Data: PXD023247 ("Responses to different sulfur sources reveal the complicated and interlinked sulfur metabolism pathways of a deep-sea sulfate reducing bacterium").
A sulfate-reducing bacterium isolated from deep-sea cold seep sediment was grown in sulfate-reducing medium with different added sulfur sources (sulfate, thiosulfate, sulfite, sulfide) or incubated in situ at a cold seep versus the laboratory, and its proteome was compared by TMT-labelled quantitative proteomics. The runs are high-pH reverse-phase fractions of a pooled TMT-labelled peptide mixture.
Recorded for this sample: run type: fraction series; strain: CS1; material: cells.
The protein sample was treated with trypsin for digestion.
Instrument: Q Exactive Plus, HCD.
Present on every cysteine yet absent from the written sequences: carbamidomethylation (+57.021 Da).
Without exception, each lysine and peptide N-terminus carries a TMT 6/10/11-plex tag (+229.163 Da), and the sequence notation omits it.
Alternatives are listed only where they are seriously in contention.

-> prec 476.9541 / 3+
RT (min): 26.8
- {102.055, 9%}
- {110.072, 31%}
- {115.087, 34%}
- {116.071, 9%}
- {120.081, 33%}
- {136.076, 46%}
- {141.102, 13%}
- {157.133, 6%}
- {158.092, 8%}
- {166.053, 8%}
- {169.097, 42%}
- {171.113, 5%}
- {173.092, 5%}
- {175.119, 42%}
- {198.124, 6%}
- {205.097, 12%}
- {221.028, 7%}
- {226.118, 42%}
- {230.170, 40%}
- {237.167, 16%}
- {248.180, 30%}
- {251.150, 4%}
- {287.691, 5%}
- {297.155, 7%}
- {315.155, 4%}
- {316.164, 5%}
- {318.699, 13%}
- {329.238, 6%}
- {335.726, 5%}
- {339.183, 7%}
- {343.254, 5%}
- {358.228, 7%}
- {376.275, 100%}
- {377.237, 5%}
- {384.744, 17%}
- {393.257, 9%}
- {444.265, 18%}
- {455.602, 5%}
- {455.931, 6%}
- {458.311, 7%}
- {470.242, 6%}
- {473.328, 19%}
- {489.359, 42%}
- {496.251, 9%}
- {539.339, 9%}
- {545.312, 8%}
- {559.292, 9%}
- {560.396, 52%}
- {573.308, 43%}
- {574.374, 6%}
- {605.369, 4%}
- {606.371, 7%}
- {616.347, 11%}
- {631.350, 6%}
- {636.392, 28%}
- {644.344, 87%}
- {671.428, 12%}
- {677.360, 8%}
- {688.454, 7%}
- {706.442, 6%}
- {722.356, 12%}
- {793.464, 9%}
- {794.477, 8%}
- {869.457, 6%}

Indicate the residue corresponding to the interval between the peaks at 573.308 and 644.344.
The residue mass of alanine (A) is 71.037, which matches the gap of 71.036.

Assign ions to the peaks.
[(376.275, "y1 +K"), (489.359, "y2 +I"), (560.396, "y3 +A"), (688.454, "y4 +Q"), (393.257, "y5²⁺ +P"), (329.238, "b1 +V"), (444.265, "b2 +D"), (573.308, "b3 +E"), (644.344, "b4 +A"), (869.457, "b6 +PQ"), (671.428, "y4-NH3"), (384.744, "y5-NH3²⁺"), (545.312, "a3"), (616.347, "a4"), (297.155, "int. APQ"), (102.055, "immonium E"), (230.170, "whole tag")]

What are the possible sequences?
VDEAPQAIK
ID confidence: 0.99
Not ruled out: -

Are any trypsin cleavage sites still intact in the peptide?
Missed cleavages: none.

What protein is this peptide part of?
Large ribosomal subunit protein bL12 (rplL, A0A6P1ZGX8), residues 97 to 105.

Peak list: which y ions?
y1, y2, y3, y4 and y5.